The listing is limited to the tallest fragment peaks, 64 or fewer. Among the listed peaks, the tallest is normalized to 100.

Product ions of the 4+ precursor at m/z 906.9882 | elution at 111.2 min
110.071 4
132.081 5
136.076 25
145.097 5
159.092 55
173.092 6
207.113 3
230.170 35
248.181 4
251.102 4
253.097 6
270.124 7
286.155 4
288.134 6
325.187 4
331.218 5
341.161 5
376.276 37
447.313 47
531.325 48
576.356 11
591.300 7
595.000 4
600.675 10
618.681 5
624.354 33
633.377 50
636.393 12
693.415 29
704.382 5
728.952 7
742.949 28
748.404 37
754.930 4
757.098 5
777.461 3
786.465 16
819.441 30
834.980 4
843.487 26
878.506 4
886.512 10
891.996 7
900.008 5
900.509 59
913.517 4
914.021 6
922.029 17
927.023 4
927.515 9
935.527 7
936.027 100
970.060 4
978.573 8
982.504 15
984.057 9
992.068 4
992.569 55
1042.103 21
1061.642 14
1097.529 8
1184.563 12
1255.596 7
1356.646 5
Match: (tmt)-TMELK(tmt)PLNVSNNALVWTASDYADGEAK(tmt), 0.99
PTMs: a TMT 6/10/11-plex tag on the N-terminus, a TMT 6/10/11-plex tag on K5 and a TMT 6/10/11-plex tag on K27; Chemical formula: C152[13C]12H261N36[15N]3O50S; Calculated mass: 3623.9114 Da; Precursor mass error: +3.4 ppm; Share of listed intensity explained: 84%; Backbone bonds with an ion: 24 of 26; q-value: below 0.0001; Protein: E3 SUMO-protein ligase RanBP2 (RANBP2, P49792); Precursor neutral mass: 3623.924 Da
Fragment assignments: imm Y = 136.08, int. TA-CO = 145.10, imm W = 159.09, int. TA = 173.09, intact tag = 230.17, int. WT-H2O = 270.12, int. VW = 286.16, int. WT = 288.13, int. PLN = 325.19, b1 = 331.22, y1 = 376.28, y2 = 447.31, b5(2+) = 531.33, y3 = 576.36, b3 = 591.30, y4 = 633.38, b7(2+) = 636.39, b8(2+) = 693.42, b4 = 704.38, b9(2+) = 742.95, y5 = 748.40, b10-H2O(2+) = 777.46, b10(2+) = 786.47, y6 = 819.44, b11-NH3(2+) = 834.98, b11(2+) = 843.49, b12-NH3(2+) = 892.00, b12(2+) = 900.51, b13-H2O(2+) = 927.02, b13-NH3(2+) = 927.52, b13(2+) = 936.03, y7 = 982.50, b14-NH3(2+) = 984.06, b14(2+) = 992.57, b15(2+) = 1042.10, b5 = 1061.64, y8 = 1097.53, y9 = 1184.56, y10 = 1255.60, y11 = 1356.65

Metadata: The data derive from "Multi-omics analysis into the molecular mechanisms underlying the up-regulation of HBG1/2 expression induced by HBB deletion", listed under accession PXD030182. Species: Homo sapiens. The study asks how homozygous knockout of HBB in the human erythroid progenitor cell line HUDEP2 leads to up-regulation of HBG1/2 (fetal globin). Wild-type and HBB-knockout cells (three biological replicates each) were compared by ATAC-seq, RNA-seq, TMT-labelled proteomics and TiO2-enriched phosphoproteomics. The proteins underwent trypsin digestion. Measured on LTQ Orbitrap (HCD).